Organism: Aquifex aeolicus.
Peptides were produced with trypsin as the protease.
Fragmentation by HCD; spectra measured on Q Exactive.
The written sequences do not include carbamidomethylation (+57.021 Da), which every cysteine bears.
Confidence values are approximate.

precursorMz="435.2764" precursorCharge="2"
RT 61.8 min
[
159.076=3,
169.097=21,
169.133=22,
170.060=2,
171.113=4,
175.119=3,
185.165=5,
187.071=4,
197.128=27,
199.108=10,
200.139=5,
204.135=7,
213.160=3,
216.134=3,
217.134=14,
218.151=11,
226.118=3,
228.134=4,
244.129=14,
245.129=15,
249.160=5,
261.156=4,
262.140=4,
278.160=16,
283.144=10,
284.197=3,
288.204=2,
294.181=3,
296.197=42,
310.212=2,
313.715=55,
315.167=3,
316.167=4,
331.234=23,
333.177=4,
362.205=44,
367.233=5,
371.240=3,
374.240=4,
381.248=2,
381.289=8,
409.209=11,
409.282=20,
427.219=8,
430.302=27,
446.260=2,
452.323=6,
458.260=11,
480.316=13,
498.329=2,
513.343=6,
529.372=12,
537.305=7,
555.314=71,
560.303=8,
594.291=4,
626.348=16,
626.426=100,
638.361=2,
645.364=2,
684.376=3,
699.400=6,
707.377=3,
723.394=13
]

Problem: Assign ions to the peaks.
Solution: y2-H2O (200.139), a3 (216.134), y2 (218.151), b3-H2O (226.118), b3 (244.129), internal-VIA (284.197), internal-VPV (296.197), y6++ (313.715), y3 (331.234), internal-PVVI (409.282), y4 (430.302), internal-PVVIA (480.316), y5 (529.372), y6 (626.426)

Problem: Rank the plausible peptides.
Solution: SGVPVVIAK
Estimated confidence: 99%
Also possible: none found

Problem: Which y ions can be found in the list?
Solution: y2, y3, y4, y5 and y6.